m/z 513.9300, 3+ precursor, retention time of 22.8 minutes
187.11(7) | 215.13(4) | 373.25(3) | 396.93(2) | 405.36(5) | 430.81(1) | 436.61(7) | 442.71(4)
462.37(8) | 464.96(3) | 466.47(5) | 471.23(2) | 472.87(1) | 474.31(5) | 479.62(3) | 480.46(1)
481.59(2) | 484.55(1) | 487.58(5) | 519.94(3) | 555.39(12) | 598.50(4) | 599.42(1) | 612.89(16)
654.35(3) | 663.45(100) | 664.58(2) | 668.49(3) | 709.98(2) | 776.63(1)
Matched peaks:
y(3) +PTR: 373.25
y(5) +PK: 598.50
y(7)++ +PN: 405.36
y(8)++ +N: 462.37
y(9)++ +D: 519.94
y(10)++ +A: 555.39
y(11)++ +D: 612.89
y(12)++ +T: 663.45
y(12)+++: 442.71
b(2) +TL: 215.13
y(12)-H2O++: 654.35
y(5) iso1: 599.42
Potential peptides:
1. TLTDADNPNPKPTR, probability 99%
PTMs: none
Molecular formula: C64H106N20O24
Calculated mass: 1538.7689 Da
Precursor mass error: -0.5 ppm
Explained intensity: 75%
Cleavages seen: 8 of 13
Observed mass: 1538.768 Da
Stretches of unproven order: T1-L2, P8-N9, P10-K11, P12-R14

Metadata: Digestion protease: trypsin. The fragment scans are low resolution (about ±0.5 m/z).